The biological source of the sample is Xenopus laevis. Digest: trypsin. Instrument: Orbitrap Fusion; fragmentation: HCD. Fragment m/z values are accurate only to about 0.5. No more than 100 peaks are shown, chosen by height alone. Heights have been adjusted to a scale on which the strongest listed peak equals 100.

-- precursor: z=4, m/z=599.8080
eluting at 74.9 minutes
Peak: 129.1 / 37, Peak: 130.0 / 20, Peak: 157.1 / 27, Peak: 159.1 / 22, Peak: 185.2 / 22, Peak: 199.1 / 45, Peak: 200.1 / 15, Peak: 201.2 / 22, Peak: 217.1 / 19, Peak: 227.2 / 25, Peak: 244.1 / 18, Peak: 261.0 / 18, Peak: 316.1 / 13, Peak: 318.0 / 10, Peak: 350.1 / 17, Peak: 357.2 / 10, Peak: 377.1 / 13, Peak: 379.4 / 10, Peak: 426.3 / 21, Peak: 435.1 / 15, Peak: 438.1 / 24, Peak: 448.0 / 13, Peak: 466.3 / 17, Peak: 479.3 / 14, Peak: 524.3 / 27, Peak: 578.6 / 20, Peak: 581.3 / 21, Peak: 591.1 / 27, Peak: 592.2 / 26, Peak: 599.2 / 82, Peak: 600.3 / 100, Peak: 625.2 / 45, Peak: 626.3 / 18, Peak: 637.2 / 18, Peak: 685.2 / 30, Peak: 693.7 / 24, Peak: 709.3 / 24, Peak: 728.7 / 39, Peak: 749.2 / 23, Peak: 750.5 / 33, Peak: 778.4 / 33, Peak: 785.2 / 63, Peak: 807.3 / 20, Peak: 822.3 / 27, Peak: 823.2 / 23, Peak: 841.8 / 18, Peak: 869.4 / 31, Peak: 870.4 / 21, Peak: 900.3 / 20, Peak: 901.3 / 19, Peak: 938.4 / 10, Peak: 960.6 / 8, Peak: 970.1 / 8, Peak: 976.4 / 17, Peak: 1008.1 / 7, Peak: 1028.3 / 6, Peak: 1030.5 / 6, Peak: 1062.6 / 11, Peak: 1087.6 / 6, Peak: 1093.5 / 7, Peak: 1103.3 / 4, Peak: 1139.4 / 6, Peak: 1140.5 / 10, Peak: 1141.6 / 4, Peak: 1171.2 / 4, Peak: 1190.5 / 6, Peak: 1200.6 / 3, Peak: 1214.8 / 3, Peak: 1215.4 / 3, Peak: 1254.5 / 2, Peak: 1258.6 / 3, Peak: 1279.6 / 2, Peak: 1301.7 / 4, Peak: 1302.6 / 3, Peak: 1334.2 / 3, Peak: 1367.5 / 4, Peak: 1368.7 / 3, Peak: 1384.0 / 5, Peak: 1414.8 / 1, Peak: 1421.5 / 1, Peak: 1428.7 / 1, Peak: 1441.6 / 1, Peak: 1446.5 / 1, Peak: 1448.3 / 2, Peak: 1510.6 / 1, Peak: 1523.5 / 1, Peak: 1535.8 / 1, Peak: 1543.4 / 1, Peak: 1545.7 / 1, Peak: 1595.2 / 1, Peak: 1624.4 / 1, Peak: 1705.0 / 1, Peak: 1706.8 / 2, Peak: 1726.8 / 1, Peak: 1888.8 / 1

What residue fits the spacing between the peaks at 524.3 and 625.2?
Peak-to-peak difference 100.9; matches threonine (T), residue mass 101.0.

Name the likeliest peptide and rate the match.
LSDAEREVKDSAILPFTFSDR - secure, 99%

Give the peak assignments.
y3 = 377.1, y4 = 524.3, y5 = 625.2, y7 = 869.4, y12++ = 685.2, y13++ = 749.2, b2 = 201.2, b3 = 316.1, b8 = 900.3, b9 = 1028.3, b12 = 1301.7, b13 = 1414.8, y1-H2O = 157.1, y15-H2O = 1706.8, y5 isotope = 626.3, y7 isotope = 870.4, b12 isotope = 1302.6